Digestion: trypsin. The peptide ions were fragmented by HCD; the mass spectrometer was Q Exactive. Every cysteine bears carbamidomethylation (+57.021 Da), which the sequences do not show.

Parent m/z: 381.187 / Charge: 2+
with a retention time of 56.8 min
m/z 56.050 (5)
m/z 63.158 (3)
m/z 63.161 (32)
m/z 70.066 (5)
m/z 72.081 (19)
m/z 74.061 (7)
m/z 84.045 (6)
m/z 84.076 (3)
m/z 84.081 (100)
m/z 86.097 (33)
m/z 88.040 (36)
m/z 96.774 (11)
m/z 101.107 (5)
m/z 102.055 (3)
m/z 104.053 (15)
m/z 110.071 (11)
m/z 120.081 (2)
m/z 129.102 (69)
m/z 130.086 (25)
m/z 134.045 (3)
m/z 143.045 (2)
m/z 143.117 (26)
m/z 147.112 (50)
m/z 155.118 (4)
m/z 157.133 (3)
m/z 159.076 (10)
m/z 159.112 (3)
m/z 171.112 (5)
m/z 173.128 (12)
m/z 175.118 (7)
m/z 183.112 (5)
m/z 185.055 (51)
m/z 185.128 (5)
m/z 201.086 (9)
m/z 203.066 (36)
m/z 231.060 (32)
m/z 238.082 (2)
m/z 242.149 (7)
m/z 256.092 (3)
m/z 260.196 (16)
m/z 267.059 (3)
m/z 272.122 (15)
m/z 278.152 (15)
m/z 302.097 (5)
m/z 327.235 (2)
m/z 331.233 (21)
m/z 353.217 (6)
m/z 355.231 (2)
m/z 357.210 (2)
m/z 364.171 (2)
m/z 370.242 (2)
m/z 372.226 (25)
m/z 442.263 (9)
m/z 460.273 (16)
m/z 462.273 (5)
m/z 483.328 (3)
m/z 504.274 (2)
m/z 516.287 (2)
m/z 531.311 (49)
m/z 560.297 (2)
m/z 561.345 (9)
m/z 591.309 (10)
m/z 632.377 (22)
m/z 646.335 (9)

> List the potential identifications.
DDAEALK
Estimated probability: 99%
Other contenders: none in contention

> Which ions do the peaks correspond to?
84.045,Imm-E-H2O
84.081,Imm-K-NH3
86.097,Imm-L/I
88.040,a1
101.107,Imm-K
102.055,Imm-E
129.102,y1-H2O
130.086,y1-NH3
147.112,y1
203.066,a2
231.060,b2
260.196,y2
272.122,internal-AEA
302.097,b3
331.233,y3
442.263,y4-H2O
460.273,y4
531.311,y5
646.335,y6